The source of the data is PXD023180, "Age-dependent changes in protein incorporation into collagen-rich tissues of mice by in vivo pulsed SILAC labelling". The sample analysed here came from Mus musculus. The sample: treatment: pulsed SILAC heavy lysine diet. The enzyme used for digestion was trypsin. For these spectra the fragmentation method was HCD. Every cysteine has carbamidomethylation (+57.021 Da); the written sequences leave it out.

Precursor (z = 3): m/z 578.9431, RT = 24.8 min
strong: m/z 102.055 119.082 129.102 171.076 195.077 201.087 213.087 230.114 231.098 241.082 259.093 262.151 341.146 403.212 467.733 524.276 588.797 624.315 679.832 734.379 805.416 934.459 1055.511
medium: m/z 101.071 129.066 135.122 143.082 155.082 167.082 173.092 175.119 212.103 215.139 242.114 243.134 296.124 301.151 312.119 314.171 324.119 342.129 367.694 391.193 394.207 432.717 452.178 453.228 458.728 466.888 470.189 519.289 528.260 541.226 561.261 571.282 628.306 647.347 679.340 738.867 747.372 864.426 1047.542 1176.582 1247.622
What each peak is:
immonium Q	101.071
a1	102.055
int. AE-28	173.092
y1	175.119
int. AE	201.087
int. TQ-18	212.103
int. EL-28	215.139
int. TQ	230.114
a2	231.098
b2-18	241.082
int. EL	243.134
b2	259.093
y2	262.151
int. TQA	301.151
int. AEL	314.171
b3-18	342.129
y6^2	367.694
y3	391.193
y7-18^2	394.207
y7^2	403.212
y8-18^2	458.728
y8^2	467.733
b4-18	470.189
y4	519.289
y9^2	524.276
b5-18	541.226
y10^2	588.797
y11^2	624.315
y5	647.347
y12-18^2	679.340
y12-17^2	679.832
y6	734.379
y13^2	738.867
y7	805.416
y8	934.459
y9	1047.542
y10	1176.582
y11	1247.622
Best candidate: EETQAELEASQKESR
Estimated confidence: very high
Elemental formula: C69H115N21O31
Theoretical neutral mass: 1733.8068 Da
Bond coverage: 12 of 14
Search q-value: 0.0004
Species: Mus musculus
Observed mass: 1733.807 Da
Cleavage: one end was not made by the enzyme